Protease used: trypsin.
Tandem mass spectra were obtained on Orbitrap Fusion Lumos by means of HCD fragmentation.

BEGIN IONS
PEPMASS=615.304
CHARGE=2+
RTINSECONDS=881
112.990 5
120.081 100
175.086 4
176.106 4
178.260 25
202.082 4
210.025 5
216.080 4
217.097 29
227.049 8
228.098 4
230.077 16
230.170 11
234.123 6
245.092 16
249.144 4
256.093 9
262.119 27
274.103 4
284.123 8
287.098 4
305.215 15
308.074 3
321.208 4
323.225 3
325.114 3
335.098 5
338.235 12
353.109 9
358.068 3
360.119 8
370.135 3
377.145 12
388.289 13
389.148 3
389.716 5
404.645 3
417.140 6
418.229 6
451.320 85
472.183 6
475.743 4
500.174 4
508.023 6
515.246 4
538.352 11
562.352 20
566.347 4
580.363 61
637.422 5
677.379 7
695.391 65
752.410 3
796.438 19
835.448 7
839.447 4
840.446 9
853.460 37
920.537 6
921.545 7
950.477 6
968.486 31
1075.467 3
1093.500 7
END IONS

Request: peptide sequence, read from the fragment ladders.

Neutral precursor mass: 1228.593 Da, from m/z 615.304 at charge 2+.

The y series is read from the C-terminus and starts from water plus a proton (19.018):
y1 451.320: +432.302 = K(+304.21)
y2 580.363: +129.043 = E
y3 695.391: +115.028 = D
y4 796.438: +101.047 = T
y5 853.460: +57.022 = G
y6 968.486: +115.026 = D
Gap from the last y ion to MH+: 261.11 = maybe F + N; order not shown

Series: b; read from: N-terminus; start: a proton (1.007):
b2 262.119: +261.112 = maybe F + N; order not shown
b3 377.145: +115.026 = D

So far the sequence reads {261.112}DGTDEK(tmtpro), with masses in place of the unread parts.

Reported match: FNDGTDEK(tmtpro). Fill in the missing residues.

FN accounts for the 261.112 gap (calc. 261.111).
Calculated mass 1228.590 Da; observed 1228.593 Da.

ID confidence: 0.99
Fragment ions:
120.08 imm F
202.08 internal ND-CO
230.08 internal ND
234.12 a2
245.09 b2-NH3
256.09 internal DGT-H2O
262.12 b2
274.10 internal DGT
287.10 internal NDG
305.22 tag ion
360.12 b3-NH3
377.15 b3
389.72 y4-H2O^2
417.14 b4-NH3
418.23 y5-H2O^2
451.32 y1
475.74 y6-H2O^2
562.35 y2-H2O
580.36 y2
677.38 y3-H2O
695.39 y3
796.44 y4
835.45 y5-H2O
853.46 y5
950.48 y6-H2O
968.49 y6